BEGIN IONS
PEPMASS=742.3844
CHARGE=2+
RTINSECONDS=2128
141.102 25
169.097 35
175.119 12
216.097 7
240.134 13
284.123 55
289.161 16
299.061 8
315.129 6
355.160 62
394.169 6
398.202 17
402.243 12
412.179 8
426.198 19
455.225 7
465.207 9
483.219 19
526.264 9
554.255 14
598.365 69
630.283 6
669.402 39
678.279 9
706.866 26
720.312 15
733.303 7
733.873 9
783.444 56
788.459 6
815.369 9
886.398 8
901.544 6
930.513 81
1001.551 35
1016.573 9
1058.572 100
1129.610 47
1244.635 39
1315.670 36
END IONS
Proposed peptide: APADAGAFNAPVINR
Estimated confidence: 99%
Explained intensity: 92%
Measured neutral mass: 1482.754 Da
Ion assignments: [(141.102, "a2"), (169.097, "b2"), (175.119, "y1"), (240.134, "b3"), (284.123, "PAD internal"), (289.161, "y2"), (315.129, "ADAG internal"), (355.160, "b4"), (398.202, "a5"), (402.243, "y3"), (412.179, "PADAG internal"), (426.198, "b5"), (455.225, "a6"), (465.207, "b6-H2O"), (483.219, "b6"), (526.264, "a7"), (554.255, "b7"), (598.365, "y5"), (669.402, "y6"), (706.866, "y14++"), (733.873, "prec-NH3++"), (783.444, "y7"), (815.369, "b9"), (886.398, "b10"), (930.513, "y8"), (1001.551, "y9"), (1058.572, "y10"), (1129.610, "y11"), (1244.635, "y12"), (1315.670, "y13")]

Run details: Sample origin: Homo sapiens. Note that fragmentation was by HCD.